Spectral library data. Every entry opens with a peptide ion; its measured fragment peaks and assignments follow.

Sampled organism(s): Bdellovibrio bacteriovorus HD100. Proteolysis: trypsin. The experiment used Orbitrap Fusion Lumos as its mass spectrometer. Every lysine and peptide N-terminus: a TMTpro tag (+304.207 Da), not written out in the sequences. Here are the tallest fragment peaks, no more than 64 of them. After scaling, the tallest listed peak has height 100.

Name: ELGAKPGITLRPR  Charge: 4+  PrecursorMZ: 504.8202
621.384 : 100.00 | 619.379 : 83.58 | 621.052 : 76.86 | 554.354 : 66.67 b5^2 | 909.561 : 59.95 y8 | 619.046 : 55.34 |
892.536 : 53.73 y8-NH3 | 847.997 : 49.07 | 455.284 : 44.39 y8^2 | 604.362 : 43.92 b3 | 853.516 : 41.32 | 418.995 : 40.56 |
388.288 : 40.27 | 305.214 : 37.21 intact tag | 226.822 : 36.37 | 434.256 : 35.81 b1 | 847.496 : 28.38 | 301.058 : 25.17 |
735.465 : 22.21 y11^2 | 850.507 : 21.92 | 400.983 : 21.68 | 795.482 : 21.57 y7-NH3 | 272.171 : 20.94 y2 | 417.034 : 19.89 |
299.061 : 19.57 | 451.320 : 18.85 | 383.728 : 16.68 | 753.460 : 16.58 | 528.674 : 14.94 | 792.003 : 14.94 y12^2 |
446.771 : 11.89 y8-NH3^2 | 561.367 : 11.21 internal GAK | 547.341 : 11.18 b2 | 472.767 : 10.99 | 383.227 : 10.98 | 535.304 : 9.62 |
596.703 : 9.47 | 301.695 : 8.62 | 230.170 : 7.95 | 376.252 : 6.62 | 346.974 : 6.38 | 727.451 : 6.27 |
259.685 : 5.82 | 713.951 : 5.78 | 279.141 : 5.38 | 274.174 : 5.28 | 255.145 : 4.91 y2-NH3 | 281.051 : 4.18 |
271.182 : 3.80 y4^2 | 952.586 : 3.49 | 1155.979 : 3.36 | 946.570 : 3.21 | 1052.572 : 2.92 | 1065.622 : 2.67
Confidence: very strong, 99%

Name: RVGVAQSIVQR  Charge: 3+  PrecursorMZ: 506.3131
678.397 : 100.00 | 681.906 : 87.74 | 681.406 : 71.24 | 501.804 : 41.31 b7^2 | 558.346 : 34.40 b8^2 | 406.576 : 33.35 |
175.119 : 30.91 y1 | 801.456 : 27.02 y7 | 600.379 : 26.50 b3-NH3 | 226.822 : 25.97 | 602.361 : 23.43 y5 | 1056.613 : 22.14 y10 |
957.545 : 20.92 y9 | 544.349 : 20.79 | 419.994 : 16.39 | 730.420 : 16.30 y6 | 487.806 : 14.89 | 458.288 : 13.84 b6^2 |
402.246 : 12.09 y3 | 444.290 : 11.83 | 492.799 : 10.75 b7-H2O^2 | 286.150 : 9.83 y2-NH3 | 515.329 : 8.57 y4 | 713.393 : 8.57 y6-NH3 |
335.211 : 8.00 | 401.984 : 7.65 | 300.063 : 7.47 | 303.177 : 6.98 y2 | 549.339 : 6.95 b8-H2O^2 | 301.059 : 6.93 |
221.640 : 6.38 | 344.742 : 6.36 | 394.258 : 6.33 b5^2 | 500.309 : 6.03 p-H2O^3 | 268.140 : 5.98 | 231.162 : 5.85 b1^2 |
358.902 : 5.61 | 228.134 : 5.32 internal VQ | 269.124 : 5.03 | 770.485 : 4.62 b5-NH3 | 1087.692 : 4.44 | 299.062 : 4.40 |
336.229 : 4.38 | 745.296 : 4.11 | 900.525 : 3.95 y8 | 712.411 : 3.44 y6-H2O | 1002.597 : 3.33 b7 | 786.445 : 3.28 |
1028.625 : 3.23 | 784.433 : 3.11 y7-NH3 | 960.561 : 2.99 | 852.460 : 2.90 | 227.103 : 2.89 | 954.547 : 2.86 |
926.550 : 2.80 | 1059.635 : 2.74 | 249.133 : 2.73 | 1063.599 : 2.54 | 712.770 : 2.45 | 985.566 : 2.43 b7-NH3 |
1199.683 : 2.30
Confidence: very strong, 99%

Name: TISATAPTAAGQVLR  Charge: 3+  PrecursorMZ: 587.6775
912.523 : 100.00 y9 | 1019.592 : 90.83 | 1013.572 : 66.60 | 175.118 : 59.31 y1 | 519.345 : 58.09 b2 | 815.471 : 49.29 y8 |
606.377 : 48.78 b3 | 714.423 : 48.40 y7 | 643.386 : 48.05 y6 | 677.413 : 45.77 b4 | 760.450 : 45.63 b5-H2O | 675.435 : 43.72 |
406.261 : 40.26 b1 | 778.462 : 37.77 b5 | 572.349 : 33.91 y5 | 1017.585 : 29.70 | 1016.581 : 27.38 | 576.367 : 25.28 |
849.498 : 23.29 b6 | 380.728 : 22.32 | 500.280 : 20.95 | 483.253 : 19.93 | 226.813 : 18.97 | 242.113 : 18.74 |
226.830 : 16.63 | 831.487 : 16.35 b6-H2O | 825.456 : 16.09 | 1000.597 : 14.11 | 456.766 : 13.45 y9^2 | 647.441 : 13.03 |
451.318 : 11.54 | 734.432 : 11.51 | 895.510 : 11.41 y9-H2O iso1 | 894.511 : 11.33 y9-H2O | 769.454 : 10.04 | 659.403 : 9.86 b4-H2O |
945.548 : 9.79 | 294.687 : 9.52 | 230.169 : 9.28 | 416.247 : 8.71 | 252.133 : 8.27 internal TAP-H2O | 371.723 : 7.34 |
326.170 : 6.78 | 440.249 : 6.54 | 750.465 : 6.34 a5 | 578.852 : 6.30 | 821.504 : 6.27 a6 | 402.249 : 6.16 |
303.692 : 5.84 | 389.733 : 5.83 | 984.562 : 5.50 | 305.213 : 5.42 intact tag | 996.548 : 5.16 | 341.180 : 4.85 internal ATAP |
491.350 : 4.78 a2 | 330.206 : 4.69 | 356.194 : 4.59 internal AGQV | 271.175 : 4.44 y2-NH3 | 270.143 : 4.27 internal TAP | 288.201 : 4.12 y2 |
797.460 : 3.75 y8-H2O | 273.119 : 3.74 | 995.565 : 3.72 | 983.559 : 3.58 y10
Confidence: very strong, 99%

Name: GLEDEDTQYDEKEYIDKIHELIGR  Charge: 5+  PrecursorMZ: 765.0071
719.389 : 100.00 b4 | 877.153 : 91.28 y16^3 | 604.363 : 82.90 b3 | 475.320 : 74.74 b2 | 963.459 : 65.85 b6 | 822.799 : 54.78 y15^3 |
914.167 : 37.12 | 848.432 : 34.31 b5 | 245.076 : 30.07 internal ED | 749.456 : 28.19 y10^2 | 784.458 : 28.18 y14^3 | 1235.162 : 26.99 |
724.408 : 26.90 y6 | 226.815 : 25.74 | 919.840 : 25.26 y17^3 | 692.914 : 24.58 y9^2 | 362.236 : 23.92 b1 | 953.521 : 23.43 y18^3 |
635.399 : 23.21 y8^2 | 895.509 : 21.50 y12^2 | 831.491 : 21.03 | 587.350 : 19.52 y5 | 992.199 : 19.49 | 741.446 : 18.53 y13^3 |
532.759 : 18.32 | 458.308 : 17.74 y4 | 226.831 : 15.14 | 388.288 : 14.88 | 360.102 : 14.35 internal DED | 1064.507 : 13.96 b7 |
227.066 : 13.76 internal ED-H2O | 1234.668 : 13.51 | 305.213 : 12.41 intact tag | 232.140 : 12.01 y2 | 532.263 : 11.74 | 1290.679 : 10.18 |
2981.259 : 10.13 | 1192.561 : 9.93 b8 | 1153.127 : 9.90 | 230.113 : 9.61 internal TQ | 447.326 : 9.22 a2 | 362.708 : 9.12 y6^2 |
686.128 : 9.08 | 597.339 : 8.67 y12^3 | 217.082 : 7.88 internal DT | 1046.495 : 7.88 b7-H2O | 1081.537 : 7.68 | 451.319 : 7.61 |
523.753 : 7.59 | 1096.123 : 7.37 | 1073.555 : 7.36 | 658.368 : 6.88 | 576.368 : 6.64 a3 | 685.880 : 6.58 |
588.594 : 6.07 | 1237.673 : 5.94 | 1087.098 : 5.92 | 632.855 : 5.91 | 327.130 : 5.85 | 562.351 : 5.85 internal EK |
233.181 : 5.73 | 1269.805 : 5.63 y8 | 509.755 : 5.43 | 1156.143 : 5.43
Confidence: very strong, 99%

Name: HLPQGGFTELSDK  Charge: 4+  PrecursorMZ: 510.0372
226.828 : 100.00 | 451.318 : 92.77 y1 | 555.357 : 56.20 b2 | 647.402 : 45.92 | 226.812 : 43.97 | 562.811 : 40.70 b8-H2O^2 |
442.272 : 38.70 b1 | 418.298 : 37.72 | 576.369 : 35.06 | 448.261 : 33.74 y5^2 | 558.356 : 32.59 | 653.379 : 32.01 y3 |
696.351 : 31.45 | 507.294 : 29.05 | 419.249 : 28.74 b5^2 | 566.345 : 28.08 y2 | 447.759 : 26.34 b6^2 | 475.320 : 19.67 |
294.693 : 17.31 | 305.213 : 17.13 intact tag | 776.435 : 16.98 | 476.987 : 15.94 | 527.362 : 15.14 a2 | 379.727 : 14.75 |
279.682 : 14.55 | 745.281 : 14.37 | 655.383 : 14.12 | 301.203 : 13.51 | 2045.052 : 12.95 | 1108.398 : 11.46 |
383.210 : 11.44 | 397.897 : 10.94 | 320.435 : 10.82 | 200.683 : 9.60
Confidence: very strong, 99%